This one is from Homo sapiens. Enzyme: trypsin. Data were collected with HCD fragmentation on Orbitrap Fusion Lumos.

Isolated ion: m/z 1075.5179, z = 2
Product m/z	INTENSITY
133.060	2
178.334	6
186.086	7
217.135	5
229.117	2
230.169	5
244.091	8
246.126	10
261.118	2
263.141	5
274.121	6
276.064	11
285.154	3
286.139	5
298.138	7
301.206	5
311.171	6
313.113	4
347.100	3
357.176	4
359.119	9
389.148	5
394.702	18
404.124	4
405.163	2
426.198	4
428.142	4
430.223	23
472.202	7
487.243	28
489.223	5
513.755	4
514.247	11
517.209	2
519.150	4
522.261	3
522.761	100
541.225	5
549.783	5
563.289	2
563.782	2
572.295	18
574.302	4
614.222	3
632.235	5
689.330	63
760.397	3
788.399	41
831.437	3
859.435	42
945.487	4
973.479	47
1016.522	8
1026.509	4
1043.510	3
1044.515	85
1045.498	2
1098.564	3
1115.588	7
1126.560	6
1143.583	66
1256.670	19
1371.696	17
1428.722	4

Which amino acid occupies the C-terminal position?
Leucine or isoleucine [L/I].

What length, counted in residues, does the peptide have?
It contains 19 residues.

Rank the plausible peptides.
[TMT6plex]-AEGSDVANAVLDGADC[Carbamidomethyl]IML (confident)

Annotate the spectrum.
186.086 (internal AN); 229.117 (internal LD); 230.169 (tag ion); 244.091 (internal DGA); 246.126 (internal C[Carbamidomethyl]I-CO); 263.141 (y2); 274.121 (internal C[Carbamidomethyl]I); 276.064 (internal DC[Carbamidomethyl]); 285.154 (internal VAN); 286.139 (internal DVA); 301.206 (b1); 347.100 (internal ADC[Carbamidomethyl]); 357.176 (internal LDGA); 359.119 (internal DGAD); 389.148 (internal DC[Carbamidomethyl]I); 404.124 (internal GADC[Carbamidomethyl]); 405.163 (internal C[Carbamidomethyl]IM); 574.302 (b4); 689.330 (b5); 788.399 (b6); 831.437 (a7); 859.435 (b7); 945.487 (a8); 973.479 (b8); 1016.522 (a9); 1026.509 (b9-H2O); 1044.515 (b9); 1115.588 (a10); 1126.560 (b10-NH3); 1143.583 (b10); 1256.670 (b11); 1371.696 (b12); 1428.722 (b13)

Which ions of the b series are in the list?
b1, b4, b5, b6, b7, b8, b9, b10, b11, b12 and b13.